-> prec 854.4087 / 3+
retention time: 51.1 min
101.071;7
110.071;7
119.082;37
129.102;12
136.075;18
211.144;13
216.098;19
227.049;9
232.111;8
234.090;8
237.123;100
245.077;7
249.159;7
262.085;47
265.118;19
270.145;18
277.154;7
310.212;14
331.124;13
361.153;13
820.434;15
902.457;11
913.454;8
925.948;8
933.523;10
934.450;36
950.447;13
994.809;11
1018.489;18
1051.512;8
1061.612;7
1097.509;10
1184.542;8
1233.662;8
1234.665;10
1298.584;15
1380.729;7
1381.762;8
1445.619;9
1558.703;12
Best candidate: TYNTDVPLVLM[Oxidation]NSFNTDEDTKK - very likely, 90%
Modifications: oxidation on M11
Chemical formula: C110H173N27O41S
Calculated mass: 2560.2003 Da
Mass error: +1.5 ppm
Matched intensity: 57%
Bond coverage: 8 of 21
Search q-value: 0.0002
From protein: UTP--glucose-1-phosphate uridylyltransferase (UGP2, Q16851)
Residues: 152-173
Taxon: Homo sapiens
Neutral mass: 2560.204 Da
Residues the ladder does not order: T1-Y2, N3-V6, P7-V9, N15-K22
Fragment matches:
m/z 237.123: a2
m/z 934.450: y16 2+
m/z 265.118: b2
m/z 216.098: internal NT
m/z 136.075: immonium Y
m/z 1298.584: y11
m/z 310.212: internal VPL
m/z 331.124: internal NTD
m/z 211.144: internal PL
m/z 950.447: y8
m/z 361.153: b3-H2O
m/z 129.102: y1-H2O
m/z 1558.703: y13
m/z 902.457: y16-CH4SO 2+
m/z 1097.509: y9
m/z 1445.619: y12
m/z 925.948: y16-NH3 2+
m/z 1184.542: y10
m/z 245.077: internal DE
Looks chimeric with: TC[Carbamidomethyl]VADESAENC[Carbamidomethyl]DKSLHTLFGDKLC[Carbamidomethyl]TVATLR, charge 4, m/z 853.65; its peaks: b2 262.085, y7 820.434, y8 933.523, y9 1061.612, y11 1233.662, y12 1380.729

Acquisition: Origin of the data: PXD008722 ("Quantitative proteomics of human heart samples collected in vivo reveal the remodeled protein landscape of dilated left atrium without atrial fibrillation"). The sample was sourced from Homo sapiens. Proteins were subjected to digestion with trypsin. Instrument used: Q Exactive. Fragmentation used: HCD.